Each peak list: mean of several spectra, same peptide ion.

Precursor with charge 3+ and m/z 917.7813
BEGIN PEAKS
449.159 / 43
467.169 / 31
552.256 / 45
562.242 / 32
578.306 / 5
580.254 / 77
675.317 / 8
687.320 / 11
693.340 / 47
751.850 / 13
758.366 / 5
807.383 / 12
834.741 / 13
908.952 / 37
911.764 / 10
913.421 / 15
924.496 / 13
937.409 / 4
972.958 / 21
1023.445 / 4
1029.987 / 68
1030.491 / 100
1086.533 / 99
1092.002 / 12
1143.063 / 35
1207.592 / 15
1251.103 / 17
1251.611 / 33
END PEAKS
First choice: SYSEIINESLIESVDSLNPFMHAR (probable)
Monoisotopic mass: 2750.3221 Da | Backbone bonds with an ion: 10 of 23 | Order not shown by the fragments: S1-Y2, E8-S9, S13-N18, P19-R24
Fragment assignments:
m/z 449.159: b4-H2O+
m/z 467.169: b4+
m/z 552.256: a5+
m/z 562.242: b5-H2O+
m/z 580.254: b5+
m/z 675.317: b6-H2O+
m/z 687.320: y12++
m/z 693.340: b6+
m/z 751.850: y13++
m/z 758.366: y6+
m/z 807.383: b7+
m/z 911.764: precursor-H2O+++
m/z 972.958: y17++
m/z 1023.445: b9+
m/z 1029.987: y18++
m/z 1030.491: y18++ M+1
m/z 1086.533: y19++
m/z 1143.063: y20++
m/z 1207.592: y21++
m/z 1251.103: y22++
m/z 1251.611: y22++ M+1

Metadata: Sample: Zea mays. Precursor fragmentation: CID.